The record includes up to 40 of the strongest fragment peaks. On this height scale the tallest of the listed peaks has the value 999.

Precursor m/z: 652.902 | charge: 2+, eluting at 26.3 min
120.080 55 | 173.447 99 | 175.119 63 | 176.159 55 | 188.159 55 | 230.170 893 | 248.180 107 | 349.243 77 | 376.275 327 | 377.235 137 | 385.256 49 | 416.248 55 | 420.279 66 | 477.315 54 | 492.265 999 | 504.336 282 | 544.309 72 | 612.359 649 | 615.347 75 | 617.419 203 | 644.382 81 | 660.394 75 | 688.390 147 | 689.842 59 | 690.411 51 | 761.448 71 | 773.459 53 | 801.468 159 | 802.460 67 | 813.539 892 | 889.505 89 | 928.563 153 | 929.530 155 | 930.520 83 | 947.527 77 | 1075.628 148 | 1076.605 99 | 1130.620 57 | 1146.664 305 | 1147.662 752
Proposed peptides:
1) (+229.16)-FDPVLQK(+229.16) - 0.99
PTMs: a TMT 6/10/11-plex tag on the N-terminus and a TMT 6/10/11-plex tag on K7; Chemical formula: C56[13C]8H103N11[15N]2O15; Matched intensity: 58%; Backbone bonds with an ion: 5 of 6; Residues whose order the peaks leave open: P3-V4
Assignments: 120.080 = immonium F | 230.170 = intact tag | 349.243 = a1 | 376.275 = y1 | 377.235 = b1 | 492.265 = b2 | 504.336 = y2 | 617.419 = y3 | 644.382 = parent-NH3++ | 660.394 = a4 | 688.390 = b4 | 801.468 = b5 | 813.539 = y5 | 928.563 = y6 | 929.530 = b6

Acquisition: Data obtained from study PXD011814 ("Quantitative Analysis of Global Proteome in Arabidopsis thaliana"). Sample source (organism): Arabidopsis thaliana. Sample details: material: seedling. Peptides were generated by digestion with trypsin. Measured on Q Exactive (HCD).